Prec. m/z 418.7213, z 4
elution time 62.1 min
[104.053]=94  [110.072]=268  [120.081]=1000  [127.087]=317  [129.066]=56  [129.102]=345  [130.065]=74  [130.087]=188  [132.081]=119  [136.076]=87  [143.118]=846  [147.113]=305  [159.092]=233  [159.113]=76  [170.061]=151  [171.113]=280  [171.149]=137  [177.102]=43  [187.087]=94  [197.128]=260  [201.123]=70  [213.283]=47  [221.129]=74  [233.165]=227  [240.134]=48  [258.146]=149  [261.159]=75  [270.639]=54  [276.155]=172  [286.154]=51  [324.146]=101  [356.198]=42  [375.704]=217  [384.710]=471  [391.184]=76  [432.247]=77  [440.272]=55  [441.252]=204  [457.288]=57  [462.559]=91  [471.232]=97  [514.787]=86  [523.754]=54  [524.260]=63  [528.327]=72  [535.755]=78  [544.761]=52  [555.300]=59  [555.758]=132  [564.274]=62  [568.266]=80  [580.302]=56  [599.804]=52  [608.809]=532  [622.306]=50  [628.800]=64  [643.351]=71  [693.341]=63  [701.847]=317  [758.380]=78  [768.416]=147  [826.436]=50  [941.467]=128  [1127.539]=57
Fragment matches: H immonium (110.072) | F immonium (120.081) | y1-H2O (129.102) | y1-NH3 (130.087) | a2 (143.118) | y1 (147.113) | W immonium (159.092) | b2 (171.113) | y3-H2O(2+) (187.087) | internal-LF-CO (233.165) | y2-H2O (258.146) | internal-LF (261.159) | y2 (276.155) | internal-VW (286.154) | y3 (391.184) | y8(2+) (523.754) | y8(2+) iso1 (524.260) | y9(2+) (580.302) | y10-H2O(2+) (599.804) | y10(2+) (608.809) | y11-NH3(2+) (693.341) | y11(2+) (701.847)
Rank 1: AVVWGLFRSQHDEK
Match confidence: 0.99
Modifications: none
Molecular formula: C76H114N22O21
Calculated mass: 1670.8529 Da
Mass error: +1.9 ppm
Backbone bonds with an ion: 8 of 13
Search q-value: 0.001
Protein match: DmX-like protein 2 (Dmxl2, Q8BPN8)
Residues: 1676-1689
Protein's organism: Mus musculus
Measured neutral mass: 1670.856 Da
Stretches of unproven order: A1-V2, F7-H11

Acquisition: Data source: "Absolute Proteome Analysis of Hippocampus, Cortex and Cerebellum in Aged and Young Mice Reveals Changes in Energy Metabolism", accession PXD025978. The sample was taken from Mus musculus. Sample details: strain: C57BL/10J; extract: SDS lysate, MED FASP LysC and trypsin digest. The proteins had been digested by trypsin. Note that the data were acquired on Q Exactive HF with HCD fragmentation.